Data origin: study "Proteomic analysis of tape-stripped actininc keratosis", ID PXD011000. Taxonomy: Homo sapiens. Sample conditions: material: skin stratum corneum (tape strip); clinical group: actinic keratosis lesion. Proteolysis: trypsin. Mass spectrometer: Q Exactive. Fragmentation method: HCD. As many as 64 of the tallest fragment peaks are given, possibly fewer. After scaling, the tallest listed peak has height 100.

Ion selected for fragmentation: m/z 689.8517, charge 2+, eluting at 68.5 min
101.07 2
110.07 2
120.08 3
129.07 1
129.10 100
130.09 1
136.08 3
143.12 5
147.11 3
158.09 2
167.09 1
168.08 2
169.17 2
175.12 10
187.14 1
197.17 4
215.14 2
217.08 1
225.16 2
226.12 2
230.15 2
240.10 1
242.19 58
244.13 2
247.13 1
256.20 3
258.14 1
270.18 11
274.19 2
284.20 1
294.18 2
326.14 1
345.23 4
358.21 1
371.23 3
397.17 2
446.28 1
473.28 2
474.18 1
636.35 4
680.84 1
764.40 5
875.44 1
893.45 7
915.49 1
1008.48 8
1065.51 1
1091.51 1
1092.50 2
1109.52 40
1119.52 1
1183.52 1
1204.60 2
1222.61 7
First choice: (+57.02)-VLTDEQYQAVR [favoured]
Neutral mass: 1377.689 Da
Fragment assignments: 101.07: imm Q | 129.10: a1 | 136.08: imm Y | 158.09: y1-17 | 175.12: y1 | 187.14: int LT-28 | 215.14: int LT | 217.08: int TD | 242.19: a2 | 270.18: b2 | 274.19: y2 | 345.23: y3 | 371.23: b3 | 473.28: y4 | 474.18: int TDEQ | 636.35: y5 | 680.84: p-18^2+ | 764.40: y6 | 875.44: y7-18 | 893.45: y7 | 1008.48: y8 | 1091.51: y9-18 | 1092.50: y9-17 | 1109.52: y9 | 1204.60: b10 | 1222.61: y10